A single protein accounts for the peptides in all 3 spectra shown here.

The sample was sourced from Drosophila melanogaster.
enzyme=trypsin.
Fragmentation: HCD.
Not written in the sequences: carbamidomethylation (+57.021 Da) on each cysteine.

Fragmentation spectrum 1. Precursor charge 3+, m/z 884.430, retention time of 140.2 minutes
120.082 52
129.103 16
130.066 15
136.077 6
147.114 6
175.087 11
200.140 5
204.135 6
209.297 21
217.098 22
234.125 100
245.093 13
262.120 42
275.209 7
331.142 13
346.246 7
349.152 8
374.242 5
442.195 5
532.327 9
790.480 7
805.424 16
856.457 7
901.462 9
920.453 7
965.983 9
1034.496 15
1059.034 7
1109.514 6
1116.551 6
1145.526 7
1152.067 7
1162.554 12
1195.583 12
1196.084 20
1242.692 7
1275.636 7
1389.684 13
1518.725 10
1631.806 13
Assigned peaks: F immonium at 120.082; y1-H2O at 129.103; y1 at 147.114; int. AK at 200.140; a2 at 234.125; b2-NH3 at 245.093; b2 at 262.120; y2 at 275.209; b3-H2O at 331.142; y3 at 346.246; b3 at 349.152; y4 at 532.327; y7 at 805.424; y16++ at 901.462; y8 at 920.453; y17++ at 965.983; y9 at 1034.496; y19++ at 1059.034; y20++ at 1116.551; y10-NH3 at 1145.526; y21++ at 1152.067; y10 at 1162.554; y22++ at 1195.583; y22++ iso1 at 1196.084; y11 at 1275.636; y12 at 1389.684; y13 at 1518.725; y14 at 1631.806
Suggested sequence: NFSADSVEGILENLQNDGSEWAKK (0.99)

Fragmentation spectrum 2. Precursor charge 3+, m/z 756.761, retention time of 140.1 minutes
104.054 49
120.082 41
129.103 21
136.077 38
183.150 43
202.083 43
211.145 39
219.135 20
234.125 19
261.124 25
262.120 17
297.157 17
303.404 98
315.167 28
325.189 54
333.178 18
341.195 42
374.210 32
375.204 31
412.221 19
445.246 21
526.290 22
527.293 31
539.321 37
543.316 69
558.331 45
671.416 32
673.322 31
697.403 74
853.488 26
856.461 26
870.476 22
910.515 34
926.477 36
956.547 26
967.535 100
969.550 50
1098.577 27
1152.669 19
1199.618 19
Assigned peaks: M immonium at 104.054; y1-H2O at 129.103; Y immonium at 136.077; a2 at 183.150; b2 at 211.145; int. PY at 261.124; y3 at 341.195; b3 at 374.210; int. PYIA at 445.246; y5 at 527.293; b5 at 558.331; b6 at 671.416; y7 at 697.403; y9 at 853.488; y10 at 910.515; b9 at 956.547; y11 at 967.535; y12 at 1098.577; b11-H2O at 1152.669; y13 at 1199.618
Suggested sequence: IPYIAIIDGITMGGGVGLSVHGK (0.90)

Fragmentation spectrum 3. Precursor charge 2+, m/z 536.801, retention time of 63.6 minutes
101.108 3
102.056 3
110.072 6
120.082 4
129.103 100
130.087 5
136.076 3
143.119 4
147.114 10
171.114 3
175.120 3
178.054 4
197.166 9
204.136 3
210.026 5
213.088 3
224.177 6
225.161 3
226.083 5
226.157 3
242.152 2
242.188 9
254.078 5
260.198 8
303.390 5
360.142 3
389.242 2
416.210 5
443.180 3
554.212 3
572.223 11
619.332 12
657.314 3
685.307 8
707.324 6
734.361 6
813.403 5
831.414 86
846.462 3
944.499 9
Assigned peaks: a1 at 101.108; E immonium at 102.056; y1-H2O at 129.103; y1-NH3 at 130.087; y1 at 147.114; int. PD at 213.088; b2-H2O at 224.177; b2-NH3 at 225.161; b2 at 242.188; y2 at 260.198; int. TEE at 360.142; y3 at 389.242; y7++ at 416.210; int. PDTE at 443.180; int. PDTEE at 572.223; y5 at 619.332; int. PDTEEL at 685.307; y6 at 734.361; b7 at 813.403; y7 at 831.414; y8 at 944.499
Suggested sequence: KLPDTEELK (0.99)

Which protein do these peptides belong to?
3-hydroxyisobutyryl-CoA hydrolase, mitochondrial (Hibch, Q86BP1).

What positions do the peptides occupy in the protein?
IPYIAIIDGITMGGGVGLSVHGK (138-160), NFSADSVEGILENLQNDGSEWAKK (270-293), KLPDTEELK (377-385).

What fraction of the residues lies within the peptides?
56 out of 386 residues (15%).